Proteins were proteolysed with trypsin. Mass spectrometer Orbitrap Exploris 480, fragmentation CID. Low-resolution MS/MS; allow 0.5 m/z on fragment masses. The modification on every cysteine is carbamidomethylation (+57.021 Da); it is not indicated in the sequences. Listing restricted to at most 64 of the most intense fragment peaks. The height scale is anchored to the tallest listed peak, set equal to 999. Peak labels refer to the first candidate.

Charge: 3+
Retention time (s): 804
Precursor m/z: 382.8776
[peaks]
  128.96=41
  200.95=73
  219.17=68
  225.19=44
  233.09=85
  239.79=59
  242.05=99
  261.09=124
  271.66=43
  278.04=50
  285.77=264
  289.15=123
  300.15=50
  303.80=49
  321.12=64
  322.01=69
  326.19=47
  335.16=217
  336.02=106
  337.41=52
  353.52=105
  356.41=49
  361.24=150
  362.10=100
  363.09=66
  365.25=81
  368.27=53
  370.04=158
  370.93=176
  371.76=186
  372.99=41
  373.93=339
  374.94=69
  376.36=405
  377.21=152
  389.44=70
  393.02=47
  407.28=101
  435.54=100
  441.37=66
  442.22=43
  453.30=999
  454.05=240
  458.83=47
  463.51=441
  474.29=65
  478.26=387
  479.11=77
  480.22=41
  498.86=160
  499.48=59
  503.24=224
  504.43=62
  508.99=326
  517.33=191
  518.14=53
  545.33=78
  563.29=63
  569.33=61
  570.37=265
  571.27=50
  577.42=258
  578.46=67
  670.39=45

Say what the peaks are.
407.28 (y3+) | 478.26 (y4+) | 577.42 (y5+) | 289.15 (y5++) | 453.30 (y8++) | 441.37 (b4+) | 570.37 (b5+) | 285.77 (b5++) | 335.16 (b6++) | 370.93 (b7++) | 435.54 (b8++) | 225.19 (b2-NH3+) | 479.11 (y4+ iso1) | 571.27 (b5+ iso1) | 578.46 (y5+ iso1)

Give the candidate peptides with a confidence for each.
{"KLQAEVAEMK": "almost certain"}

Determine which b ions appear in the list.
b4, b5, b6, b7 and b8.